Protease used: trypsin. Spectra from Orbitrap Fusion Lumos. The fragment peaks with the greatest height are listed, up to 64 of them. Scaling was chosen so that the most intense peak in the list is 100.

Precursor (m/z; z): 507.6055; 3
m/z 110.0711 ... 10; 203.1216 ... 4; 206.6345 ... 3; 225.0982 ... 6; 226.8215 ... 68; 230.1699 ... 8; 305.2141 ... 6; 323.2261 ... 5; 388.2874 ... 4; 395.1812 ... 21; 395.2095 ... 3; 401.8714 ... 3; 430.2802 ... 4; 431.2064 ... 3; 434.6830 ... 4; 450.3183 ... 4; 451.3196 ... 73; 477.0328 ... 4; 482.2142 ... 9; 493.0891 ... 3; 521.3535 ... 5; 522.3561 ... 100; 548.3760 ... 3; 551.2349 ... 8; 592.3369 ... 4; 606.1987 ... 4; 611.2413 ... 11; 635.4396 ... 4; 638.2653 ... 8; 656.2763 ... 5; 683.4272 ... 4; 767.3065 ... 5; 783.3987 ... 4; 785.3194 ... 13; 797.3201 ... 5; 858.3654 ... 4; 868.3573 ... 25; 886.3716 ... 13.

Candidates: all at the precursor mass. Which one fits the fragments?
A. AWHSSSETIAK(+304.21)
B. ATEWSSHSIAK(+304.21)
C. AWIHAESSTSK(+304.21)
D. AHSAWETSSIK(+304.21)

AWHSSSETIAK(+304.21), labeled A.

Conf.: 99%
Identified fragments: {"Imm-H": 110.0711, "int(HS)": 225.0982, "cleaved tag": 305.2141, "b3": 395.1812, "b8-H2O^2+": 434.6830, "y1": 451.3196, "b4": 482.2142, "y2": 522.3561, "b5-H2O": 551.2349, "y3": 635.4396, "b6-H2O": 638.2653, "b6": 656.2763, "b7-H2O": 767.3065, "b7": 785.3194, "b8-H2O": 868.3573, "b8": 886.3716}